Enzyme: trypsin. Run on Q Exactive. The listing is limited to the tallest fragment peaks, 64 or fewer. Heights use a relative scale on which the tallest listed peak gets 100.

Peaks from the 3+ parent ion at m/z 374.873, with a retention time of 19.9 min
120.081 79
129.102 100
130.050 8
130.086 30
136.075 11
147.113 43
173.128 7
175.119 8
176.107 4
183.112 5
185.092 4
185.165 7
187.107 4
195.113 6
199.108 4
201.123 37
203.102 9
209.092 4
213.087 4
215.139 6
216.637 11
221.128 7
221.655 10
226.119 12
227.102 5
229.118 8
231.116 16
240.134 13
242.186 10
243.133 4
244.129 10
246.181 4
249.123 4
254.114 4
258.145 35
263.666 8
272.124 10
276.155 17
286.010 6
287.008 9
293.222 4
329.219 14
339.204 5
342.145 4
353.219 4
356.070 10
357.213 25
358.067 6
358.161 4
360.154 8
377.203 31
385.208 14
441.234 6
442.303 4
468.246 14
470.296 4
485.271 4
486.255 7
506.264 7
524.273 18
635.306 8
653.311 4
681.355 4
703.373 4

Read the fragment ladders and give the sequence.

The precursor, m/z 374.873 with charge state 3+, has neutral mass 1121.597 Da.

y ions, from the C-terminus, starting at water plus a proton (19.018):
y1 147.113: +128.095 = K
y2 276.155: +129.042 = E
y3 377.203: +101.048 = T
y4 524.273: +147.070 = F
y5 653.311: +129.038 = E
Beyond the last y ion, up to the whole peptide (MH+): 469.29 = a stretch that the mass alone does not identify

Starting from a proton (1.007), the b series reads from the N-terminus:
b2 242.186: +241.179 = tentatively K + L/I, order unknown
b3 357.213: +115.027 = D
b4 470.296: +113.083 = L/I

Putting the steps together: <gap 241.179>DLEFTEK. This is not a full sequence. Read L as L or I.

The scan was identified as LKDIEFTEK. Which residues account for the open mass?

241.179: LK, 241.179 by calculation
Whole peptide: calculated 1121.597 Da, measured 1121.597.

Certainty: 99%
What each peak is: y1 147.113; y2 276.155; y3 377.203; y4 524.273; y5 653.311; b2 242.186; b3 357.213; b4 470.296; y1-H2O 129.102; y1-NH3 130.086; y2-H2O 258.145; y4-H2O 506.264; y5-H2O 635.306; b3-H2O 339.204; a3 329.219; a4 442.303; int(DI-CO) 201.123; int(IE-CO) 215.139; int(FT-CO) 221.128; int(DI) 229.118; int(IE) 243.133; int(KD) 244.129; int(FT) 249.123; int(DIE) 358.161; int(KDIE) 486.255; immonium F 120.081